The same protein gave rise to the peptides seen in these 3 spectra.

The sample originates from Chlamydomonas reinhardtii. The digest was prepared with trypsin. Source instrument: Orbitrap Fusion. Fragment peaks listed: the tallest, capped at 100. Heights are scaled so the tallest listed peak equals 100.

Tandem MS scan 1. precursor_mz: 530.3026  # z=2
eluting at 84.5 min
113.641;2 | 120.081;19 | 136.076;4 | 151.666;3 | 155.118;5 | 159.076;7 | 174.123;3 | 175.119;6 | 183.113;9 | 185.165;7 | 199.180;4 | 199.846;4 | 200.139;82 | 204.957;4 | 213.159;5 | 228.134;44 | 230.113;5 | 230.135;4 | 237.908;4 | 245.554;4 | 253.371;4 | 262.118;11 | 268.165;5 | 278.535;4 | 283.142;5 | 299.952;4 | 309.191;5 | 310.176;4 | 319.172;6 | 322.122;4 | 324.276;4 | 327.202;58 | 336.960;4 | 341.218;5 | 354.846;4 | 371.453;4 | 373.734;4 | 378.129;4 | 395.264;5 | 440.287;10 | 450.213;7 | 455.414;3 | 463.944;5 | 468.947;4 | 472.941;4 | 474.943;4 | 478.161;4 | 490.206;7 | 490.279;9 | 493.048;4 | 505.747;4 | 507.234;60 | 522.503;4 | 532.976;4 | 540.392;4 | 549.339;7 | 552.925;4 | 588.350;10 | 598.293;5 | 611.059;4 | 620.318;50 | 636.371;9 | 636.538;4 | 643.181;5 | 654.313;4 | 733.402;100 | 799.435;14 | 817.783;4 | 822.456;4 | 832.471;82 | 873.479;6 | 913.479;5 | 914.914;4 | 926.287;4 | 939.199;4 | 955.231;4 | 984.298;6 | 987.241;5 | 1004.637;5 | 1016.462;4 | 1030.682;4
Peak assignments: 175.119 y1, 185.165 int. LV-CO, 200.139 a2, 213.159 int. LV, 228.134 b2, 309.191 b3-H2O, 310.176 b3-NH3, 319.172 y3, 327.202 b3, 440.287 b4, 450.213 y4, 490.206 y5-NH3, 507.234 y5, 620.318 y6, 733.402 y7, 832.471 y8
Top hit: NLVLIGMGSR
Match probability: 99%
Close rivals: nothing close

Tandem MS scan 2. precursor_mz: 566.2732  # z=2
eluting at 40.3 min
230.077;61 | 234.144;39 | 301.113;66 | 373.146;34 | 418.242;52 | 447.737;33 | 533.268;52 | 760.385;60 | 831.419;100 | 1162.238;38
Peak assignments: 230.077 b2, 301.113 b3, 418.242 y4, 533.268 y5, 760.385 y7, 831.419 y8
Top hit: NDAANLDGSVR
Match probability: 99%
Close rivals: nothing close

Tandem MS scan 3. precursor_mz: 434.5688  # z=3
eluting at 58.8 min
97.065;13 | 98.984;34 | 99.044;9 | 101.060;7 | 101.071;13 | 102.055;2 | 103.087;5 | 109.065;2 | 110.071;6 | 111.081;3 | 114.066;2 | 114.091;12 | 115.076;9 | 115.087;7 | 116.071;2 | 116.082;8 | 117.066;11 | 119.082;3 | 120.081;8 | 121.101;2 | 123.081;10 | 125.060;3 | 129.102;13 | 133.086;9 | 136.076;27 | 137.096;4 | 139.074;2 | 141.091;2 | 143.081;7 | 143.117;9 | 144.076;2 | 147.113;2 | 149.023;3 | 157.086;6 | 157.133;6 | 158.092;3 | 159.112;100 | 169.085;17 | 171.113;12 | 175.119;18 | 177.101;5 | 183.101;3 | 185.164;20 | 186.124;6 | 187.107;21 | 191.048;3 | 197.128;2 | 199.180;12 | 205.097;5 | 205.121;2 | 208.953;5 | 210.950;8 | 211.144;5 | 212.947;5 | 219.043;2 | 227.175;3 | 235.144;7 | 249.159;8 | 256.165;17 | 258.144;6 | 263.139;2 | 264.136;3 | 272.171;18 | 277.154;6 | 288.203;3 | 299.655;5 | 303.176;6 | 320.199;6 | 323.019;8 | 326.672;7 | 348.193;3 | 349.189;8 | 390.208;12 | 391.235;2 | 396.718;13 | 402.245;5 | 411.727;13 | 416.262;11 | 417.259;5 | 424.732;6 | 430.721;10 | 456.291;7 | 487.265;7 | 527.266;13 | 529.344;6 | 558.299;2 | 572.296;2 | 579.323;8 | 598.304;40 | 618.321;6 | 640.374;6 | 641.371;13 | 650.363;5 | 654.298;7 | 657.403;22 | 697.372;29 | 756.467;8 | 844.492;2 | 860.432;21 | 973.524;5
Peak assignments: 110.071 immonium H, 136.076 immonium Y, 158.092 y1-NH3, 159.112 a2, 175.119 y1, 187.107 b2, 256.165 int. AAL, 258.144 b3, 264.136 y5²⁺, 299.655 y6²⁺, 303.176 y3, 348.193 int. ALY, 349.189 y7²⁺, 390.208 y4, 430.721 y8²⁺, 487.265 y9²⁺, 527.266 y5, 558.299 y11²⁺, 598.304 y6, 697.372 y7, 860.432 y8, 973.524 y9
Top hit: SVAALYVAHSAGR
Match probability: 99%
Close rivals: nothing close

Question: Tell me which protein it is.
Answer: FAD-binding FR-type domain-containing protein (CHLRE_09g401515v5, A0A2K3DF08).

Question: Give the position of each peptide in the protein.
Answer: NDAANLDGSVR (93-103), NLVLIGMGSR (233-242), SVAALYVAHSAGR (265-277).

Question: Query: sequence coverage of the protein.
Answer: 9% (34 of 394 residues).